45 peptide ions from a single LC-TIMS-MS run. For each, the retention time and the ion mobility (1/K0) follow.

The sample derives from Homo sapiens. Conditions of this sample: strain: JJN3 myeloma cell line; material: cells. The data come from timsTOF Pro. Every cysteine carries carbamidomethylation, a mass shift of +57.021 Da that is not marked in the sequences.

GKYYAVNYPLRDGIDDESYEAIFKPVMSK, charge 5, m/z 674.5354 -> 1/K0 0.939, RT 94.2 min
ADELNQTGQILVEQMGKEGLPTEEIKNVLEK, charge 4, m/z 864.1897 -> 1/K0 1.063, RT 104.8 min
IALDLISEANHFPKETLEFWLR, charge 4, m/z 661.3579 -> 1/K0 0.933, RT 109.4 min
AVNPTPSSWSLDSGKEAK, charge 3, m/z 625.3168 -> 1/K0 0.857, RT 56.9 min
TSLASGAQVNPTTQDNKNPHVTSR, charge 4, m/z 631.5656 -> 1/K0 0.886, RT 41.9 min
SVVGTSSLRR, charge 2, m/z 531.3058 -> 1/K0 0.868, RT 33.0 min
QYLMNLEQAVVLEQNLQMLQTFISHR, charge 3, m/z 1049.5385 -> 1/K0 1.232, RT 116.6 min
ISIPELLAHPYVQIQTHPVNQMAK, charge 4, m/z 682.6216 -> 1/K0 0.975, RT 95.0 min
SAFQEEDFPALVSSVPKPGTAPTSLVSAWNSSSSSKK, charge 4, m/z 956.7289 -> 1/K0 1.190, RT 99.9 min
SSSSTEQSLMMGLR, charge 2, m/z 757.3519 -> 1/K0 0.984, RT 71.4 min
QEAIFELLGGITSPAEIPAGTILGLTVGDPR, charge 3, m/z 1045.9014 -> 1/K0 1.265, RT 118.8 min
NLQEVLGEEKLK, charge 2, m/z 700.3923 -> 1/K0 0.986, RT 63.9 min
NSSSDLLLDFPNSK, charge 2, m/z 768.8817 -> 1/K0 0.994, RT 85.9 min
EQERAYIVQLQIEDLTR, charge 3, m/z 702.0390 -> 1/K0 0.881, RT 90.8 min
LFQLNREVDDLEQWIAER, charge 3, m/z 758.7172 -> 1/K0 0.902, RT 108.9 min
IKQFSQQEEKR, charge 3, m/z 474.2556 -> 1/K0 0.757, RT 11.9 min
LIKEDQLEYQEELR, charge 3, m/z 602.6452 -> 1/K0 0.816, RT 64.0 min
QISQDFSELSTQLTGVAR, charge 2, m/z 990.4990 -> 1/K0 1.164, RT 94.8 min
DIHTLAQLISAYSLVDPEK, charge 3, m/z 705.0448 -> 1/K0 0.960, RT 110.9 min
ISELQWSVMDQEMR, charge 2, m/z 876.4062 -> 1/K0 1.059, RT 90.6 min
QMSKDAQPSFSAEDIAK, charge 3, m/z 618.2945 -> 1/K0 0.855, RT 55.6 min
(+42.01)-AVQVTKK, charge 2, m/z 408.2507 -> 1/K0 0.744, RT 31.7 min
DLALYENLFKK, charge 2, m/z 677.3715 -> 1/K0 0.984, RT 90.5 min
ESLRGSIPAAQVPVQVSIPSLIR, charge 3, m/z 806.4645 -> 1/K0 0.935, RT 97.6 min
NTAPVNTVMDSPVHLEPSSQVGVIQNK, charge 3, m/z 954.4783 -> 1/K0 1.009, RT 83.6 min
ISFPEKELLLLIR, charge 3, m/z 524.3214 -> 1/K0 0.809, RT 103.7 min
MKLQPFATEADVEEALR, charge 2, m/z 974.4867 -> 1/K0 1.151, RT 90.8 min
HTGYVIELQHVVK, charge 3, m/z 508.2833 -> 1/K0 0.823, RT 57.8 min
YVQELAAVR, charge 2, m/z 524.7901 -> 1/K0 0.852, RT 51.3 min
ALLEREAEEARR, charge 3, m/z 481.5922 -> 1/K0 0.759, RT 38.1 min
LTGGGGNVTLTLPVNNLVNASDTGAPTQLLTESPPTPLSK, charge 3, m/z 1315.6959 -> 1/K0 1.244, RT 108.1 min
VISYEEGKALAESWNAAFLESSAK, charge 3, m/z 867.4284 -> 1/K0 1.012, RT 100.1 min
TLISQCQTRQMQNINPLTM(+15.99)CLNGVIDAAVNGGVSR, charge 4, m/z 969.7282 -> 1/K0 1.055, RT 109.4 min
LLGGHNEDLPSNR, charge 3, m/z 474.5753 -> 1/K0 0.736, RT 42.2 min
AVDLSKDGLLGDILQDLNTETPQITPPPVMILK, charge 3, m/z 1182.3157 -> 1/K0 1.151, RT 117.6 min
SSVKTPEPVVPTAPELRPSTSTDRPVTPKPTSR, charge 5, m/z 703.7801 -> 1/K0 0.980, RT 60.7 min
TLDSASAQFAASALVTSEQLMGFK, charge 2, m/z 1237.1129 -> 1/K0 1.327, RT 113.9 min
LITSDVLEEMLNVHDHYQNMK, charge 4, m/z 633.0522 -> 1/K0 0.885, RT 98.3 min
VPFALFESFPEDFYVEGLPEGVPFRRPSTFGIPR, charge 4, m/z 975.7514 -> 1/K0 1.054, RT 112.2 min
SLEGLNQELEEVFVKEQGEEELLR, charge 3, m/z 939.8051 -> 1/K0 1.012, RT 107.6 min
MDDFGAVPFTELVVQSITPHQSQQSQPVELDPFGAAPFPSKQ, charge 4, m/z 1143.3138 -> 1/K0 1.014, RT 115.2 min
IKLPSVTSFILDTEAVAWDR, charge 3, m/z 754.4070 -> 1/K0 0.923, RT 110.8 min
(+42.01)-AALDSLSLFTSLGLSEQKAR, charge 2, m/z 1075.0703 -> 1/K0 1.321, RT 112.4 min
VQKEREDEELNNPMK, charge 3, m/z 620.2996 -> 1/K0 0.824, RT 37.2 min
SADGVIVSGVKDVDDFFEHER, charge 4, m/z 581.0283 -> 1/K0 0.861, RT 99.4 min